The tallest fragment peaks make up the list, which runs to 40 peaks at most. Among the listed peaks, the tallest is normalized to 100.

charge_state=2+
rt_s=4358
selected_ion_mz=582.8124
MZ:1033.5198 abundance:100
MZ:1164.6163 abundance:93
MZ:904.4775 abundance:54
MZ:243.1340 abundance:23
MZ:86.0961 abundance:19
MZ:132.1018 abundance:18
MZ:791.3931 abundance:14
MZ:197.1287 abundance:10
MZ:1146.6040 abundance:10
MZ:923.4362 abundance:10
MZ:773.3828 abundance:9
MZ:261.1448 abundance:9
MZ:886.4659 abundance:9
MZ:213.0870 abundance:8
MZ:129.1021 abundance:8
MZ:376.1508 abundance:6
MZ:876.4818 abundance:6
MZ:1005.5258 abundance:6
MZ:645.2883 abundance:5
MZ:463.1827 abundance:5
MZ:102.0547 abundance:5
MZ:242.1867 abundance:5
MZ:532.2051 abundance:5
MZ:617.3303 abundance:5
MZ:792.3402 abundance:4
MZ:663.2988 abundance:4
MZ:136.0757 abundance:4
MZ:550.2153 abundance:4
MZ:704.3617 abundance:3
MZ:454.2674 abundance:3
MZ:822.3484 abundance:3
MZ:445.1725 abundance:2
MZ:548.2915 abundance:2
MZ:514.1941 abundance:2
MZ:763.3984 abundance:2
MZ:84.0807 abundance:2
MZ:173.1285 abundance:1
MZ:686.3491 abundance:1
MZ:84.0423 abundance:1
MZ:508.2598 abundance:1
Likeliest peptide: KLPDYSSIEI
Est. probability: 0.99
Other possibilities: none
Chemical formula: C53H85N11O18
Monoisotopic mass: 1163.6074 Da
Precursor mass error: +2.4 ppm
Intensity explained: 89%
Cleavages seen: 7 of 9
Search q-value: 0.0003
Organism: Homo sapiens
Precursor neutral mass: 1163.610 Da
Residues the ladder does not order: K1-L2, P3-D4
Peak annotations:
imm K-NH3: 84.0807
imm L/I: 86.0961
imm E: 102.0547
y1: 132.1018
imm Y: 136.0757
PD internal: 213.0870
b2: 242.1867
y2-H2O: 243.1340
y2: 261.1448
PDY internal: 376.1508
b4: 454.2674
PDYS internal: 463.1827
b9-H2O++: 508.2598
y5: 548.2915
PDYSS internal: 550.2153
b5: 617.3303
PDYSSI internal: 663.2988
b6-H2O: 686.3491
b6: 704.3617
a7: 763.3984
b7-H2O: 773.3828
b7: 791.3931
a8: 876.4818
b8-H2O: 886.4659
b8: 904.4775
y8: 923.4362
a9: 1005.5258
b9: 1033.5198
parent: 1164.6163

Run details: This one is from Homo sapiens. Experimental condition: run type: fraction series; strain: SK-N-MC expressing HLA-A*02:01; material: cells; health: Ewing sarcoma; treatment: untreated; extract: HLA class I peptides (bb7.2 immunoprecipitation); fraction: 3. Digestion protocol: none (no protease). Acquisition instrument: Orbitrap Fusion.